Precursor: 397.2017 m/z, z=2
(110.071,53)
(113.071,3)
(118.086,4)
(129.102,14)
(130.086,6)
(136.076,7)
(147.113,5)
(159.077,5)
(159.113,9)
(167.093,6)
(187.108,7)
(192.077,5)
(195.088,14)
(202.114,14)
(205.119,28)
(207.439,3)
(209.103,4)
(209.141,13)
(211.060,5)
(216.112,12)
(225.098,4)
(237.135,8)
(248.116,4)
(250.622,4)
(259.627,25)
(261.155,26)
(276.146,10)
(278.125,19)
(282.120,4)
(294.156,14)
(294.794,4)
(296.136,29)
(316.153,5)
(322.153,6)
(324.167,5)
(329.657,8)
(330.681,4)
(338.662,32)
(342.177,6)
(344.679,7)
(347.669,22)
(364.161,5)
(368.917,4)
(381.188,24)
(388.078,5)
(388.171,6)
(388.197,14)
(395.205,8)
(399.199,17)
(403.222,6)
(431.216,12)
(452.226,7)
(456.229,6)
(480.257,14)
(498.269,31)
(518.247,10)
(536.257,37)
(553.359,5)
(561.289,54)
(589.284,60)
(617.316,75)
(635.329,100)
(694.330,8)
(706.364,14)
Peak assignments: H immonium = 110.07 | y1 = 118.09 | b2 = 159.08 | internal-GH-CO = 167.09 | y2-H2O = 187.11 | internal-GH = 195.09 | y2 = 205.12 | internal-AH = 209.10 | internal-HV-CO = 209.14 | internal-HS = 225.10 | internal-HV = 237.14 | b3-H2O = 278.13 | internal-GHS = 282.12 | internal-HVG = 294.16 | b3 = 296.14 | y3-H2O = 324.17 | b7-H2O++ = 329.66 | b7++ = 338.66 | y3 = 342.18 | y7-H2O++ = 344.68 | y4-H2O = 381.19 | precursor-H2O++ = 388.20 | b4 = 395.21 | y4 = 399.20 | internal-HVGH = 431.22 | b5 = 452.23 | y5-H2O = 480.26 | y5 = 498.27 | a6 = 561.29 | b6 = 589.28 | y6-H2O = 617.32 | y6 = 635.33 | y7 = 706.36
Rank 1: SAHVGHSV (99%)
Modifications: none | Monoisotopic mass: 792.3879 Da | Error: +1.3 ppm | Bond coverage: 7 of 7 | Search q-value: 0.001 | Protein: Rab3 GTPase-activating protein non-catalytic subunit (RAB3GAP2, Q9H2M9) | Location: 840-847 | Measured neutral mass: 792.389 Da

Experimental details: The origin of the sample is Homo sapiens. Experimental condition: material: primary tumor tissue (colon); clinical group: gastrointestinal stromal tumor; extract: HLA class I peptides (W6/32 immunoprecipitation). Which protease was used? None; the peptides were measured undigested. Data acquired on Orbitrap Ascend.